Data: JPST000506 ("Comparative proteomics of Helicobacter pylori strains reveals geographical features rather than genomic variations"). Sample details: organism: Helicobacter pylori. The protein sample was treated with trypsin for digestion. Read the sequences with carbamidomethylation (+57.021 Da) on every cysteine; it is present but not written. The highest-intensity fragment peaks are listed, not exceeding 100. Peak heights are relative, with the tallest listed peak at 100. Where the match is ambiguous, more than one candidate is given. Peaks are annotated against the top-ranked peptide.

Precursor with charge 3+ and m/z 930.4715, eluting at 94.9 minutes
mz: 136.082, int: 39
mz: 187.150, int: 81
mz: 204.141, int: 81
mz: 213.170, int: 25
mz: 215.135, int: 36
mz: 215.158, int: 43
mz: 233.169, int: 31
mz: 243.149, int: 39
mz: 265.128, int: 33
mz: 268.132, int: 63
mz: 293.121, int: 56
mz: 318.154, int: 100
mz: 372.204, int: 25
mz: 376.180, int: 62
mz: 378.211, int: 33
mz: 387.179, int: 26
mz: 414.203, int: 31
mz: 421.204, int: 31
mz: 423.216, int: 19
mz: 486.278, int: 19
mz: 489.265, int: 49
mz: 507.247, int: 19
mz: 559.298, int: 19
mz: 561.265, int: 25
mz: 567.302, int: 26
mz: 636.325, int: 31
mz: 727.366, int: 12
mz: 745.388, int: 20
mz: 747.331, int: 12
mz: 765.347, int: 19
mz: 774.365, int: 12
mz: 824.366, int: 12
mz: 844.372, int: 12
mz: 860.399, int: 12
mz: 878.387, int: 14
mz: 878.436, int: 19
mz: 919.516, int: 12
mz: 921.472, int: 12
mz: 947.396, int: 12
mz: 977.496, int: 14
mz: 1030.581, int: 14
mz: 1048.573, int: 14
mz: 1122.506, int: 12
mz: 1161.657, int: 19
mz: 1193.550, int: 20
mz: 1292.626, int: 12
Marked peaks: 187.150 is a2 | 204.141 is y2 | 215.135 is b2 | 376.180 is y4 | 378.211 is b3 | 414.203 is PSTQ internal | 489.265 is y5 | 507.247 is b4 | 561.265 is PSTQF internal | 636.325 is y6 | 878.436 is y8 | 977.496 is y9 | 1030.581 is y10-H2O | 1048.573 is y10 | 1161.657 is y11
Proposed peptide: TIYELPGYMPSTQFLAVLEFIGDGK
P(correct): 90%
Could also be: none
Modifications: none
Elemental formula: C131H197N27O38S
Backbone bonds with an ion: 11 of 24
Order not shown by the fragments: T1-I2, L5-F14, L18-E19, G22-D23, G24-K25